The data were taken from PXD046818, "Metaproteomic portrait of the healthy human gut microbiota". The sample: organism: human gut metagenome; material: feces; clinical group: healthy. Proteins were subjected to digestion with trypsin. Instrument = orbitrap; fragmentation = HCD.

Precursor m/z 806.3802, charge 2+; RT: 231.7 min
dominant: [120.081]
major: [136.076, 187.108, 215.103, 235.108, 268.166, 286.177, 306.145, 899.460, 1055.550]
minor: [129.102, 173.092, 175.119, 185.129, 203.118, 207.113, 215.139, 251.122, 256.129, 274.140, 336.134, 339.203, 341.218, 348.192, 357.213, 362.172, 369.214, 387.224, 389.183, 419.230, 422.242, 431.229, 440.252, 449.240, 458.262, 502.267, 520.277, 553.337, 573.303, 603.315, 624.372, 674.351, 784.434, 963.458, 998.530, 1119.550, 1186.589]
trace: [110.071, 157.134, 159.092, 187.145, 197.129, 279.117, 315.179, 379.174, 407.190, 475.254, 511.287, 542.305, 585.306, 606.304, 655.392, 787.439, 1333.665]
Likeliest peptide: DVFMGVDELQVGM[Oxidation]R [secure]
Modifications: oxidation on M13 | Calculated monoisotopic mass: 1610.7433 Da | Backbone bonds with an ion: 7 of 13 | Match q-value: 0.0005
Identified fragments: 120.081: imm(F), 1055.550: y10-CH4SO, 187.108: a2, 215.103: b2, 899.460: y8-CH4SO, 1186.589: y11-CH4SO, 1119.550: y10, 362.172: b3, 963.458: y8, 175.119: y1, 784.434: y7-CH4SO, 998.530: y9-CH4SO, 341.218: int(LQV), 655.392: y6-CH4SO, 379.174: y3, 1333.665: y12-CH4SO, 542.305: y5-CH4SO, 315.179: y3-CH4SO, 606.304: y5